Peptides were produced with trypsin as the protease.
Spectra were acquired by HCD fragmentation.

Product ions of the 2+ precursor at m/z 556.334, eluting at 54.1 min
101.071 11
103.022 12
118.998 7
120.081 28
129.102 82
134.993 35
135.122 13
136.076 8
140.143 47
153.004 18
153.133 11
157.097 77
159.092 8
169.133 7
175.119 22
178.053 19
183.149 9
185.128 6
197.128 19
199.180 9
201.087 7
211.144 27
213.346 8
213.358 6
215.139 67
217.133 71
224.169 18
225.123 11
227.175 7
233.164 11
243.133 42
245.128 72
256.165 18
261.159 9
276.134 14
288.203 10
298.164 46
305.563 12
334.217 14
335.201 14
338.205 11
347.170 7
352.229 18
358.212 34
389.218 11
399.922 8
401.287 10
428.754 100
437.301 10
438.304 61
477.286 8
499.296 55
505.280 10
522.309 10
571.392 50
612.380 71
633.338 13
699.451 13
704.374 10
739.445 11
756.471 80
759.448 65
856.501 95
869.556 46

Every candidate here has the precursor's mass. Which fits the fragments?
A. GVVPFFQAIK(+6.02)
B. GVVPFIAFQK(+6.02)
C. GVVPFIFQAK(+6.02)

C

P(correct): 99%
Ion assignments:
153.133 y1
224.169 y2
352.229 y3
499.296 y4
612.380 y5
759.448 y6
856.501 y7
428.754 y7++
157.097 b2
256.165 b3
135.122 y1-H2O
334.217 y3-H2O
335.201 y3-NH3
129.102 a2
347.170 internal FQA
358.212 internal PFI
389.218 internal IFQ
505.280 internal PFIF
633.338 internal PFIFQ
704.374 internal PFIFQA
101.071 Imm-Q
120.081 Imm-F